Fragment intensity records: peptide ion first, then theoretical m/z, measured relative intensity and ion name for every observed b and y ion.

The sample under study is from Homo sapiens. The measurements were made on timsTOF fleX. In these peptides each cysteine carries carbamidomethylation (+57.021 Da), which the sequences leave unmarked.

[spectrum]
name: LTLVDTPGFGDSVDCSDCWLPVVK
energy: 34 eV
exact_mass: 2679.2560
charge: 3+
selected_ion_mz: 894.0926
| m/z (Th) | height | Annotation |
| ----- | ----- | ----- |
| 328.2231 | 57.0 | b3 |
| 442.3024 | 77.0 | y4 |
| 542.3184 | 62.0 | b5 |
| 555.3865 | 65.0 | y5 |
| 632.2966 | 24.0 | y10++ |
| 643.3661 | 74.0 | b6 |
| 739.3444 | 93.0 | y12++ |
| 741.4658 | 77.0 | y6 |
| 782.8604 | 82.0 | y13++ |
| 901.4964 | 100.0 | y7 |
| 942.4188 | 90.0 | y16++ |
| 944.5088 | 34.0 | b9 |
| 1001.5302 | 69.0 | b10 |
| 1016.5234 | 50.0 | y8 |
| 1019.4559 | 86.0 | y18++ |
| 1103.5554 | 73.0 | y9 |
| 1203.5892 | 44.0 | b12 |
| 1378.6130 | 29.0 | y11 |

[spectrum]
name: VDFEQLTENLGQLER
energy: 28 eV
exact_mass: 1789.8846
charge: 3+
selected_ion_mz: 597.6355
| m/z (Th) | height | Annotation |
| ----- | ----- | ----- |
| 358.2085 | 30.9 | y6++ |
| 362.1711 | 30.5 | b3 |
| 417.2456 | 55.2 | y3 |
| 491.2137 | 45.8 | b4 |
| 530.2751 | 46.2 | y9++ |
| 545.3042 | 30.9 | y4 |
| 602.3256 | 100.0 | y5 |
| 619.2722 | 37.7 | b5 |
| 715.3677 | 22.0 | y12++ |
| 715.4097 | 26.0 | y6 |
| 732.3563 | 13.9 | b6 |
| 829.4526 | 44.8 | y7 |
| 833.4040 | 38.1 | b7 |
| 958.4952 | 29.6 | y8 |
| 962.4465 | 10.8 | b8 |
| 1059.5430 | 22.9 | y9 |
| 1076.4895 | 23.8 | b9 |
| 1246.5950 | 19.3 | b11 |

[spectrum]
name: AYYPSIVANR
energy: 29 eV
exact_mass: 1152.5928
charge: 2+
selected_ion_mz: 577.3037
| m/z (Th) | height | Annotation |
| ----- | ----- | ----- |
| 235.1077 | 32.7 | b2 |
| 360.1990 | 50.0 | y3 |
| 398.1711 | 25.2 | b3 |
| 459.2674 | 5.6 | y4 |
| 572.3515 | 35.5 | y5 |
| 659.3835 | 36.9 | y6 |
| 695.3399 | 41.6 | b6 |
| 756.4363 | 100.0 | y7 |
| 919.4996 | 22.4 | y8 |